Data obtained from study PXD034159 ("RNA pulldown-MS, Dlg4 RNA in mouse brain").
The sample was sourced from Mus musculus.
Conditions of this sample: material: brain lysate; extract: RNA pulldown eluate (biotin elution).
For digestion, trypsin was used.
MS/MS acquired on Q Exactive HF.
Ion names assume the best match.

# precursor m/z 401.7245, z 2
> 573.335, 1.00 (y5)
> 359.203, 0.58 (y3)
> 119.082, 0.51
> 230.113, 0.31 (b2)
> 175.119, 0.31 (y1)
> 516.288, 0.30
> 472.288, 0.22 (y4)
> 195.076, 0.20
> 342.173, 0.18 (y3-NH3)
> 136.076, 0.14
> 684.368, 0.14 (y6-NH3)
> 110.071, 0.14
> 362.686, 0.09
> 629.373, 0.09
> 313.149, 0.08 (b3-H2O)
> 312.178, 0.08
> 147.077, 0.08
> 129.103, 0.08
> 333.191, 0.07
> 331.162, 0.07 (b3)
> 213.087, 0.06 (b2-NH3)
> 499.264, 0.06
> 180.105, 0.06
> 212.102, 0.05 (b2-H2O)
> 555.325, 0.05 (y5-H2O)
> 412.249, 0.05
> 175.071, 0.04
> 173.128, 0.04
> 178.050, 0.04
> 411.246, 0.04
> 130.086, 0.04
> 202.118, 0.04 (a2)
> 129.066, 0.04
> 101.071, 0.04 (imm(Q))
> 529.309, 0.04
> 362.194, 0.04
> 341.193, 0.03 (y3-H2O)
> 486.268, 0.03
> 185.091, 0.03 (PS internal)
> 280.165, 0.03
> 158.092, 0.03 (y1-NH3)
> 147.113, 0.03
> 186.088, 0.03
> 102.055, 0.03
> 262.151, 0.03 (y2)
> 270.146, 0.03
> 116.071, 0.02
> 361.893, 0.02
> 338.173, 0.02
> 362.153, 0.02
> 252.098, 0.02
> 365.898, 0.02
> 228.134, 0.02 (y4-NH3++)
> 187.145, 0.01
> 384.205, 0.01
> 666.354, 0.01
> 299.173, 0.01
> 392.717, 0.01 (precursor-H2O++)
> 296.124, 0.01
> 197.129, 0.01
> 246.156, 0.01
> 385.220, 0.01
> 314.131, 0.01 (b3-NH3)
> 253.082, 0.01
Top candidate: TQTLPSR
Assignment confidence: confident
Next best: none
Modified residues: none
Formula: C33H59N11O12
Precursor mass error: -0.0 ppm
Share of listed intensity explained: 55%
Backbone bonds with an ion: 5 of 6
Protein match: Serine/threonine-protein kinase BRSK1 (Brsk1, Q5RJI5)
Position in protein: 475-481
Measured neutral mass: 801.434 Da
Residues the ladder does not order: T1-Q2